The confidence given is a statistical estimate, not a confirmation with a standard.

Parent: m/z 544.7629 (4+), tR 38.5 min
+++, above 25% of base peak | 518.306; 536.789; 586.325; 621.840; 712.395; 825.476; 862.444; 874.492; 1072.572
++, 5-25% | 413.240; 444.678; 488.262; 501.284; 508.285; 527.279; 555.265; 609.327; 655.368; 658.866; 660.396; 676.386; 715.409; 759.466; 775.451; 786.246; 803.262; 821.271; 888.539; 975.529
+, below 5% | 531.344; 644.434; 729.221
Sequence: AGSM[Oxidation]DNGDGIAVGW[Trp->Kynurenin]LGHPVFR 40%
Observed mass: 2175.022 Da
Peaks accounted for:
413.240 → y7^2
501.284 → y4-NH3
508.285 → y8^2
518.306 → y4
536.789 → y9^2
586.325 → y10^2
621.840 → y11^2
655.368 → y5
712.395 → y6
803.262 → b9-H2O
821.271 → b9
825.476 → y7
1072.572 → y9

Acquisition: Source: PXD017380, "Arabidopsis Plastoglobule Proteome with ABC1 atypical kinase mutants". Source species: Arabidopsis thaliana. Experimental condition: strain: Col-0; time: 2.5 weeks growth; medium: soil, 16 hour photoperiod. enzyme=trypsin. MS used: Q Exactive.